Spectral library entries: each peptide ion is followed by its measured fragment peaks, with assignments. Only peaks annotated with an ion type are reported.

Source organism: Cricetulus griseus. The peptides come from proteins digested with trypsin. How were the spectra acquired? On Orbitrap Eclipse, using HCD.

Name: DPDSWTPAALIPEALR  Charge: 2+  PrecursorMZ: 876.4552
1050.631: 100 (y10)
1151.680: 33 (y11)
585.336: 23 (y5)
702.274: 20 (b6)
175.119: 15 (y1)
415.146: 14 (b4)
684.263: 12 (b6-H2O)
583.216: 11 (b5-H2O)
1337.756: 8 (y12)
811.506: 8 (y7)
213.087: 8 (b2)
698.421: 8 (y6)
601.227: 7 (b5)
573.230: 7 (a5)
328.114: 6 (b3)
397.137: 6 (b4-H2O)
211.144: 5 (internal-IP)
882.542: 5 (y8)
1167.573: 4 (b11)
159.092: 4 (imm W)
867.455: 4 (precursor-H2O++)
953.585: 4 (y9)
185.092: 3 (a2)
240.134: 3 (internal-PAA)
359.241: 3 (y3)
Confidence: 99%

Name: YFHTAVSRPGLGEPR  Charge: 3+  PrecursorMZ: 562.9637
620.345: 100 (y12++)
272.172: 85 (y2)
459.585: 70 (y13+++)
688.874: 66 (y13++)
569.821: 46 (y11++)
283.145: 28 (a2)
448.199: 25 (b3)
556.960: 21 (precursor-H2O+++)
534.303: 15 (y10++)
725.395: 13 (y7)
175.119: 12 (y1)
508.608: 11 (y14+++)
239.114: 11 (internal-HT)
430.188: 9 (b3-H2O)
680.366: 9 (y13-NH3++)
679.869: 8 (y13-H2O++)
285.135: 8 (internal-FH)
551.285: 8 (internal-PGLGEP)
Confidence: 99%

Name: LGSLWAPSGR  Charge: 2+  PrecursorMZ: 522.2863
673.343: 100 (y6)
487.263: 77 (y5)
416.227: 59 (y4)
258.145: 30 (b3)
175.119: 27 (y1)
240.135: 21 (b3-H2O)
171.113: 16 (b2)
159.092: 15 (imm W)
Confidence: 99%

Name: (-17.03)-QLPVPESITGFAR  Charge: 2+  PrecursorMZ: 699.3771
977.505: 100 (y9)
489.257: 53 (y9++)
322.177: 29 (b3)
751.410: 28 (y7)
551.295: 14 (y5)
227.103: 13 (internal-PE)
393.250: 12 (a4)
197.129: 8 (a2)
880.453: 8 (y8)
199.108: 8 (internal-PE-CO)
450.246: 7 (y4)
480.252: 6 (y9-H2O++)
175.119: 6 (y1)
314.135: 6 (internal-PES)
421.245: 6 (b4)
664.378: 6 (y6)
Confidence: 99%

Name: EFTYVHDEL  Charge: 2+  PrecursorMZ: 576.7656
249.124: 100 (a2)
513.231: 90 (y4)
612.300: 69 (y5)
876.411: 62 (y7)
136.076: 56 (imm Y)
775.363: 50 (y6)
360.156: 36 (b3-H2O)
120.081: 31 (imm F)
253.094: 28 (internal-HD)
1003.416: 28 (b8-H2O)
132.102: 27 (y1)
237.135: 27 (internal-VH)
259.108: 23 (b2-H2O)
481.205: 23 (internal-VHDE)
382.137: 22 (internal-HDE)
352.162: 18 (internal-VHD)
495.222: 18 (y4-H2O)
110.071: 18 (imm H)
277.119: 17 (b2)
400.199: 12 (internal-YVH)
874.374: 12 (b7-H2O)
245.077: 12 (internal-DE)
594.290: 12 (y5-H2O)
501.246: 11 (internal-TYVH)
515.226: 11 (internal-YVHD)
Confidence: 99%

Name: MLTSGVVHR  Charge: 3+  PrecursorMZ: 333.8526
175.119: 100 (y1)
110.071: 78 (imm H)
217.137: 49 (a2)
654.369: 48 (y6)
104.053: 42 (imm M)
567.338: 39 (y5)
411.247: 37 (y3)
312.178: 25 (y2)
226.119: 19 (internal-SGV-H2O)
158.092: 17 (y1-NH3)
244.130: 16 (internal-SGV)
755.417: 14 (y7)
112.087: 12 (imm R-NH3)
Confidence: 99%